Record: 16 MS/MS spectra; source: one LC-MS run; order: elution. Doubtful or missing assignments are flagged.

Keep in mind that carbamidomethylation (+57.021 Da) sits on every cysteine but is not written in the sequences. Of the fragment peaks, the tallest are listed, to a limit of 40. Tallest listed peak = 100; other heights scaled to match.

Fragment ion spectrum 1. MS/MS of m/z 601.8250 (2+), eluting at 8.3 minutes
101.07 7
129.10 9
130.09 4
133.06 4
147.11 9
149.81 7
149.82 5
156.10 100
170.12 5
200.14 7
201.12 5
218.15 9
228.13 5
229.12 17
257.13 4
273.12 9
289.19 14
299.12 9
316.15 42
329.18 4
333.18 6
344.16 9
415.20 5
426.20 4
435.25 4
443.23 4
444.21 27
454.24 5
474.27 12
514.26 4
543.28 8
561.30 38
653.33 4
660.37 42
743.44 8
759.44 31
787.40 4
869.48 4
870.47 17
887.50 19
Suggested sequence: DK(lac)QVVSGQAAK 90%
Molecular formula: C50H87N15O19
Intensity explained: 67%
Cleavages seen: 8 of 10
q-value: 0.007
Assignments:
imm(Q): 101.07
y1-H2O+: 129.10
y1-NH3+: 130.09
y1+: 147.11
y2-H2O+: 200.14
y2-NH3+: 201.12
y2+: 218.15
internal QV: 228.13
internal GQA: 257.13
internal SGQ: 273.12
y3+: 289.19
b2-NH3+: 299.12
b2+: 316.15
internal K(lac)Q: 329.18
internal SGQA: 344.16
b3-H2O+: 426.20
y9-H2O++: 435.25
b3+: 444.21
y5+: 474.27
b4+: 543.28
y6+: 561.30
y7+: 660.37
y8+: 759.44
y9-H2O+: 869.48
y9-NH3+: 870.47
y9+: 887.50

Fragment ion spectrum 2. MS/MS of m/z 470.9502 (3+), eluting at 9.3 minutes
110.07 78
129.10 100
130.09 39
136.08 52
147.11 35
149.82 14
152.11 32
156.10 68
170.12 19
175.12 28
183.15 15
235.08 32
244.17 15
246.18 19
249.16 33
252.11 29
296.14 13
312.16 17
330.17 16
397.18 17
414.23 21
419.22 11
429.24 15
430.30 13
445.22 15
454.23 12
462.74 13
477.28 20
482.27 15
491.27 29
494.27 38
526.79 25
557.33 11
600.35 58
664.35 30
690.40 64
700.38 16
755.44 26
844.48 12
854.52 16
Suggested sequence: K(lac)VEKVTSHAIVK 85%
Molecular formula: C63H111N17O19
Intensity explained: 43%
Cleavages seen: 8 of 11
Assignments:
imm(H): 110.07
y1-H2O+: 129.10
y1-NH3+: 130.09
y1+: 147.11
y2+: 246.18
internal SHA: 296.14
internal TSHA: 397.18
b7-NH3++: 414.23
b3+: 429.24
y4+: 430.30
b8-H2O++: 482.27
b8++: 491.27
b9++: 526.79
b4+: 557.33
y7+: 755.44
b7+: 844.48
y8+: 854.52

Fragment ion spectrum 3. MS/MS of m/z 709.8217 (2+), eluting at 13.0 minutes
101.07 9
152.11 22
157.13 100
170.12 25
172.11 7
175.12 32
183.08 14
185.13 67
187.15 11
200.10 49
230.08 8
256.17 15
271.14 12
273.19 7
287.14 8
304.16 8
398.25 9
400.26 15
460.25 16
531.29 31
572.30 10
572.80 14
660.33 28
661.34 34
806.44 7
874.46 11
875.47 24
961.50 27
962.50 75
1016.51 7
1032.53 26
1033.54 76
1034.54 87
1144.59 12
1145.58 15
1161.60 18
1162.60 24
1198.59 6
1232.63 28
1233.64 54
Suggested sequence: unknown

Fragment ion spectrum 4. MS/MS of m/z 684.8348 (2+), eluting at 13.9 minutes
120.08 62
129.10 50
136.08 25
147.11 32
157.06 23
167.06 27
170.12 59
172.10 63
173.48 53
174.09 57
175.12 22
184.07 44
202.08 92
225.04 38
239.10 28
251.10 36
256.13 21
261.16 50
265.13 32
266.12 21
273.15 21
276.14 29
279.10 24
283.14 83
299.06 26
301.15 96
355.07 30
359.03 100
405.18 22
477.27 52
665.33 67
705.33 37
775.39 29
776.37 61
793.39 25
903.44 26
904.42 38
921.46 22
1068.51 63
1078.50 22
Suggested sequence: NSVFQQGM(ox)K(lac)NK 90%
Molecular formula: C57H93N17O20S
Intensity explained: 52%
Cleavages seen: 6 of 10
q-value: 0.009
Assignments:
imm(F): 120.08
y1-H2O+: 129.10
y1+: 147.11
a2+: 174.09
b2-H2O+: 184.07
b2+: 202.08
y2+: 261.16
a3+: 273.15
internal FQ: 276.14
b3-H2O+: 283.14
b3+: 301.15
internal GM(ox)K(lac): 405.18
y5+: 665.33
y6-NH3+: 776.37
y6+: 793.39
y7-NH3+: 904.42
y8+: 1068.51

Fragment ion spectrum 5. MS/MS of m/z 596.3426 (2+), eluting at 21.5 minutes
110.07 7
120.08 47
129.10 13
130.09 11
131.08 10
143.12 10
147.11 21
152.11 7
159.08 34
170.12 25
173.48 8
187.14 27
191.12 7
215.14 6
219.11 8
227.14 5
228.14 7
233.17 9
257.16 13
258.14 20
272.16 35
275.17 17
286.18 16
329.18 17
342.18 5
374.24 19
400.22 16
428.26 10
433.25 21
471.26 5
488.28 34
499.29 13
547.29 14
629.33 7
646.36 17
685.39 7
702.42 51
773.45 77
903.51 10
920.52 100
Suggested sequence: TGIFAK(hib)NVQK 90%
Molecular formula: C54H90N14O16
Intensity explained: 81%
Cleavages seen: 8 of 9
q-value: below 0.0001
Assignments:
imm(F): 120.08
y1-H2O+: 129.10
y1-NH3+: 130.09
a2+: 131.08
y1+: 147.11
b2+: 159.08
internal FA-CO: 191.12
internal FA: 219.11
internal VQ: 228.14
y2-H2O+: 257.16
y2-NH3+: 258.14
b3+: 272.16
y2+: 275.17
internal AK(hib): 286.18
internal K(hib)N: 329.18
internal NVQ: 342.18
y3+: 374.24
internal AK(hib)N: 400.22
internal FAK(hib): 433.25
y4-NH3+: 471.26
y4+: 488.28
internal AK(hib)NV: 499.29
internal FAK(hib)N: 547.29
y5-NH3+: 685.39
y5+: 702.42
y6+: 773.45
y7+: 920.52

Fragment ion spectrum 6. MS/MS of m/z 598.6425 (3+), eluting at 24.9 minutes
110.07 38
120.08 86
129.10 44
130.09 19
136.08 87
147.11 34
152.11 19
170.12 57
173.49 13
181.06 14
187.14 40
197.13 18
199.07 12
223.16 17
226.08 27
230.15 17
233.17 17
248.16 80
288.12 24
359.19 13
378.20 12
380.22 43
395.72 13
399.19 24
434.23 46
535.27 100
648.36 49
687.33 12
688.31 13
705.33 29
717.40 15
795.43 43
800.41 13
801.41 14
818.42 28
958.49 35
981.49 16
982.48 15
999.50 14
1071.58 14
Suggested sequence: ENQK(hib)HIYFITGETK 85%
Molecular formula: C81H124N20O26
Intensity explained: 68%
Cleavages seen: 8 of 13
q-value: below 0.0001
Assignments:
imm(H): 110.07
imm(F): 120.08
y1-H2O+: 129.10
y1-NH3+: 130.09
imm(Y): 136.08
y1+: 147.11
b2-H2O+: 226.08
y2-H2O+: 230.15
y2+: 248.16
internal TGE: 288.12
y3-H2O+: 359.19
y4+: 434.23
y5+: 535.27
y6+: 648.36
b5-H2O+: 705.33
y7+: 795.43
b6-H2O+: 818.42
y8+: 958.49
b7+: 999.50
y9+: 1071.58

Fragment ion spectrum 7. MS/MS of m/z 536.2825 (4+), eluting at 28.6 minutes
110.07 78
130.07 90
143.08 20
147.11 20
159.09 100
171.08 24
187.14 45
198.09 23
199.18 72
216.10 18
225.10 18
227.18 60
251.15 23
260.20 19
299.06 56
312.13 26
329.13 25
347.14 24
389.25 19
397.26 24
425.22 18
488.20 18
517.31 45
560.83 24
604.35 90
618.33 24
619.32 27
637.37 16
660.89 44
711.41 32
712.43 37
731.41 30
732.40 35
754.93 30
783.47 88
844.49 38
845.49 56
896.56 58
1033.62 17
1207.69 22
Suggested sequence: QSMWTSTISSHLATK(hib)HLK 90%
Molecular formula: C94H152N26O29S
Intensity explained: 56%
Cleavages seen: 13 of 17
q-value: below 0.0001
Assignments:
imm(H): 110.07
y1+: 147.11
imm(W): 159.09
b2-H2O+: 198.09
b2+: 216.10
internal SH: 225.10
internal HL: 251.15
y2+: 260.20
b3-H2O+: 329.13
b3+: 347.14
internal ISSH: 425.22
y8++: 517.31
y9++: 560.83
y10++: 604.35
y11++: 660.89
y12++: 711.41
y5+: 712.43
y13++: 754.93
y6+: 783.47
y7+: 896.56
y8+: 1033.62
y10+: 1207.69

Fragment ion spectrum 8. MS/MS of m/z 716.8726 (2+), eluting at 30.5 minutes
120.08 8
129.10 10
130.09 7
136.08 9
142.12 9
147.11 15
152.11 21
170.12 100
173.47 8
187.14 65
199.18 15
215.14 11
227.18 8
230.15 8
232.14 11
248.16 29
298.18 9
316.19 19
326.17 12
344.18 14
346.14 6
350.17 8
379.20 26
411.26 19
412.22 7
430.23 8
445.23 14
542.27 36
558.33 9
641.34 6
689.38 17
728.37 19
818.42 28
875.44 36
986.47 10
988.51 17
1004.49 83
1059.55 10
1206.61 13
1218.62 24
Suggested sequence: LTK(hib)EFSVYMTK 90%
Molecular formula: C66H105N13O20S
Intensity explained: 45%
Cleavages seen: 8 of 10
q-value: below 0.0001
Assignments:
imm(F): 120.08
y1-H2O+: 129.10
y1-NH3+: 130.09
imm(Y): 136.08
y1+: 147.11
a2+: 187.14
b2+: 215.14
y2-H2O+: 230.15
y2+: 248.16
internal K(hib)E-H2O: 326.17
internal K(hib)E: 344.18
internal SVY: 350.17
y3+: 379.20
b3-H2O+: 411.26
y4+: 542.27
y5+: 641.34
y6+: 728.37
y7+: 875.44
y8-H2O+: 986.47

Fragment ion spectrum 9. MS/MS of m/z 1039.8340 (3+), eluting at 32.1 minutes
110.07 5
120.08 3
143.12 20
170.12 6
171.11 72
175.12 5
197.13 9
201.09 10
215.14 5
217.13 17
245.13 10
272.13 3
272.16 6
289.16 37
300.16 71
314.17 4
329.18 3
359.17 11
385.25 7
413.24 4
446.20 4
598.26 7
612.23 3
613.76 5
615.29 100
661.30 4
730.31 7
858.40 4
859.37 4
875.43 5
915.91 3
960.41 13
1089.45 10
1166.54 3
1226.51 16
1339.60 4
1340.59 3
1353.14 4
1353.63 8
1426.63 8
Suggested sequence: VAEIPFNSTNK(hib)YQLSIHETEDPNDNR 75%
Assignments:
imm(H): 110.07
imm(F): 120.08
a2+: 143.12
b2+: 171.11
y1+: 175.12
internal AE: 201.09
internal PF-CO: 217.13
internal PF: 245.13
a3+: 272.16
y2+: 289.16
b3+: 300.16
internal AEI: 314.17
internal NK(hib): 329.18
internal PFN: 359.17
a4+: 385.25
b4+: 413.24
internal PFNS: 446.20
y5-NH3+: 598.26
y10++: 613.76
y5+: 615.29
y11-H2O++: 661.30
y6+: 730.31
y8+: 960.41
y9+: 1089.45
y10+: 1226.51
y11+: 1339.60
y22++: 1353.14
y22++ M+1: 1353.63
y12+: 1426.63

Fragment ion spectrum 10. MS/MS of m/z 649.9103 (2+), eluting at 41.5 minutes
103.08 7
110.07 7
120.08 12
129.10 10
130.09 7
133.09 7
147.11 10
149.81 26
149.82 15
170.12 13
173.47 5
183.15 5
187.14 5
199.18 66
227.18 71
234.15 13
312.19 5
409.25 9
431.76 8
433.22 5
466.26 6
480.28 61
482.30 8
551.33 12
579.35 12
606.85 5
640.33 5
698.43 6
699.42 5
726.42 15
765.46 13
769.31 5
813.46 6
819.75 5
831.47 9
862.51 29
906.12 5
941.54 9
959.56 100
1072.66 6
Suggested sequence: ILIPPK(hib)GLFSK 90%
Molecular formula: C64H107N13O15
Intensity explained: 72%
Cleavages seen: 6 of 10
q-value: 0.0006
Assignments:
imm(F): 120.08
y1-H2O+: 129.10
y1-NH3+: 130.09
y1+: 147.11
a2+: 199.18
b2+: 227.18
y2+: 234.15
internal PK(hib): 312.19
internal PPK(hib): 409.25
y7++: 431.76
y8++: 480.28
internal PK(hib)GL: 482.30
internal PPK(hib)GL: 579.35
internal PPK(hib)GLF: 726.42
y6+: 765.46
y7+: 862.51
y8+: 959.56

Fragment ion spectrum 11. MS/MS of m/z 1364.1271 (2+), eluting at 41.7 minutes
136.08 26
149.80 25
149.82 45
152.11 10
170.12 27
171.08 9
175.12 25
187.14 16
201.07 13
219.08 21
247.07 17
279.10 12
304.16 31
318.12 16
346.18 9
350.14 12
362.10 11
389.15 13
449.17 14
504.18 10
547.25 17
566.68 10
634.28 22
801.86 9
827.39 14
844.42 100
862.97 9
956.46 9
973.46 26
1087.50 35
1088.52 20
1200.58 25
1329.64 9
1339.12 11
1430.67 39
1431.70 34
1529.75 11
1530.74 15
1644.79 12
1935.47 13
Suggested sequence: YDDMAAAMK(hib)NVTELNEPLSNEER isolated at M+1 85%; alternatively YDDMAAAMK(hib)N(deam)VTELNEPLSNEER 5%
Molecular formula: C113H180N30O44S2
Intensity explained: 58%
Cleavages seen: 12 of 22
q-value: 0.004
Assignments for the first candidate:
imm(Y): 136.08
y1+: 175.12
internal DM-CO: 219.08
internal DM: 247.07
b2+: 279.10
y2+: 304.16
internal DMA: 318.12
internal MK(hib): 346.18
internal DDM: 362.10
y4+: 547.25
y5+: 634.28
y7-NH3+: 827.39
y7+: 844.42
y8+: 973.46
y9+: 1087.50
y10+: 1200.58
y11+: 1329.64
y12+: 1430.67
y13+: 1529.75

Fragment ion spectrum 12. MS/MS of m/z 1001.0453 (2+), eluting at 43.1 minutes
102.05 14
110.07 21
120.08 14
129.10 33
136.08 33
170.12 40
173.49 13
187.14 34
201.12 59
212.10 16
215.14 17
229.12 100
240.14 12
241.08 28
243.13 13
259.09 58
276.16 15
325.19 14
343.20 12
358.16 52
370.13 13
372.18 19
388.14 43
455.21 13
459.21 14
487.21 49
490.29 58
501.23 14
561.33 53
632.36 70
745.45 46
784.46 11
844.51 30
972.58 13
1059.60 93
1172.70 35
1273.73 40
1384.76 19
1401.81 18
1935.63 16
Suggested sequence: VEEEIQTLSQVLAAK(hib)EK 90%
Molecular formula: C87H149N21O32
Intensity explained: 84%
Cleavages seen: 14 of 16
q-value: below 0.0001
Assignments:
imm(E): 102.05
y1-H2O+: 129.10
internal TL-CO: 187.14
a2+: 201.12
internal TL: 215.14
b2+: 229.12
internal EE-H2O: 241.08
internal EI: 243.13
internal EE: 259.09
y2+: 276.16
internal IQT-H2O: 325.19
internal IQT: 343.20
b3+: 358.16
internal EEE-H2O: 370.13
internal EEI: 372.18
internal EEE: 388.14
a4+: 459.21
b4+: 487.21
y3+: 490.29
y4+: 561.33
y5+: 632.36
y6+: 745.45
y7+: 844.51
y8+: 972.58
y9+: 1059.60
y10+: 1172.70
y11+: 1273.73
y12-NH3+: 1384.76
y12+: 1401.81

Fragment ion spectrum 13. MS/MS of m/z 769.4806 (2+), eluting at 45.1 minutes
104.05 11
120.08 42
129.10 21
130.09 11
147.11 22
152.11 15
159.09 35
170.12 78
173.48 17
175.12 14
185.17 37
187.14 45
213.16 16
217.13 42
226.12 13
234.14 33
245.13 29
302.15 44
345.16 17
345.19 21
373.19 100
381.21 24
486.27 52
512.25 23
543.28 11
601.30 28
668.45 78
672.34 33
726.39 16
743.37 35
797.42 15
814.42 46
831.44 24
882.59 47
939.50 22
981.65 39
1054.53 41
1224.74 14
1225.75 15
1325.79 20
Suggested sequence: LVTGWVK(hib)PIIIGR 90%
Molecular formula: C74H124N18O17
Intensity explained: 27%
Cleavages seen: 6 of 12
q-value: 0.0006
Assignments:
imm(W): 159.09
y1+: 175.12
a2+: 185.17
b2+: 213.16
internal TGW: 345.16
y6+: 668.45
y7+: 882.59
y8+: 981.65
y10+: 1224.74
y10+ M+1: 1225.75
y11+: 1325.79

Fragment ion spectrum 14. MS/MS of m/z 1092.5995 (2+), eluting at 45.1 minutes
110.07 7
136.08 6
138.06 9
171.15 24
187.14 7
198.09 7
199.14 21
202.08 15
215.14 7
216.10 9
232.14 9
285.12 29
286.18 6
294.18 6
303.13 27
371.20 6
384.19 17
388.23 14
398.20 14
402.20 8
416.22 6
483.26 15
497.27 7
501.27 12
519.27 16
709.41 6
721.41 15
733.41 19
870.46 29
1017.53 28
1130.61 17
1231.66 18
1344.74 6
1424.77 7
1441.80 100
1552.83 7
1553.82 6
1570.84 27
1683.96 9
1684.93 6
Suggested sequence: VVSNTIEPLTLFHK(hib)MGVGR 90%
Molecular formula: C98H162N26O28S
Intensity explained: 87%
Cleavages seen: 14 of 18
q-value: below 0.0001
Assignments:
imm(H): 110.07
a2+: 171.15
internal TI-CO: 187.14
internal NT-H2O: 198.09
b2+: 199.14
internal SN: 202.08
internal TI: 215.14
internal NT: 216.10
y2+: 232.14
internal SNT-H2O: 285.12
b3+: 286.18
internal SNT: 303.13
y4+: 388.23
internal VSNT: 402.20
internal SNTI: 416.22
b5-H2O+: 483.26
b5+: 501.27
y5+: 519.27
internal PLTLFH: 709.41
y12++: 721.41
y6+: 733.41
y7+: 870.46
y8+: 1017.53
y9+: 1130.61
y10+: 1231.66
y11+: 1344.74
y12-NH3+: 1424.77
y12+: 1441.80
y13-H2O+: 1552.83
y13-NH3+: 1553.82
y13+: 1570.84

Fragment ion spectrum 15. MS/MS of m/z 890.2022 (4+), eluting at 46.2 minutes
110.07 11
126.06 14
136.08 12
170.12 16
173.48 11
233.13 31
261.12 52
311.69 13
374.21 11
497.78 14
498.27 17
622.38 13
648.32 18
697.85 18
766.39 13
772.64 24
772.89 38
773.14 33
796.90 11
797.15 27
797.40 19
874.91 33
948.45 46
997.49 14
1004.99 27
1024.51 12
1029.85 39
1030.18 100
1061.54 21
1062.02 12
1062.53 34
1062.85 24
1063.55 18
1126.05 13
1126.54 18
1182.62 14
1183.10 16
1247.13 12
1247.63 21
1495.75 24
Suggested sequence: YPIPPPDAK(hib)ELELLFGCHVEGDAAETPPRPR 85%
Molecular formula: C160H245N41O49S
Intensity explained: 67%
Cleavages seen: 15 of 30
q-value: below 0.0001
Assignments:
imm(H): 110.07
imm(Y): 136.08
a2+: 233.13
b2+: 261.12
y5++: 311.69
b3+: 374.21
y9++: 497.78
y5+: 622.38
y12++: 648.32
y13++: 697.85
y14++: 766.39
y28++++: 796.90
y28++++ M+1: 797.15
y28++++ M+2: 797.40
y16++: 874.91
y17++: 948.45
y26+++: 997.49
y18++: 1004.99
y27+++: 1029.85
y27+++ M+1: 1030.18
y19++: 1061.54
y20++: 1126.05
y22++: 1247.13
y22++ M+1: 1247.63
y26++: 1495.75

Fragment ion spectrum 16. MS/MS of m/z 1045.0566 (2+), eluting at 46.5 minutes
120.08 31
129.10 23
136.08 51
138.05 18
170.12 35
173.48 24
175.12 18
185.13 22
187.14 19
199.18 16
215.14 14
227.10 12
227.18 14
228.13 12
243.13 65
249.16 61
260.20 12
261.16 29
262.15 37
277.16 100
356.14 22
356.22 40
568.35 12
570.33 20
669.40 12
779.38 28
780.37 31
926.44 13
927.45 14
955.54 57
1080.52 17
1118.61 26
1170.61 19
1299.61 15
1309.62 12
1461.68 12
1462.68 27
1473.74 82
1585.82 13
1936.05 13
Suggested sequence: LELFLPEEYPMAAPK(hib)VR 35%
Assignments:
imm(F): 120.08
imm(Y): 136.08
y1+: 175.12
a2+: 215.14
b2+: 243.13
internal PEE: 356.14
b3+: 356.22
y4-NH3+: 568.35
y8+: 955.54
y9+: 1118.61
y12+: 1473.74

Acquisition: Material from Mus musculus was analysed. Enzyme: trypsin. Fragmentation: HCD; instrument: Q Exactive Plus.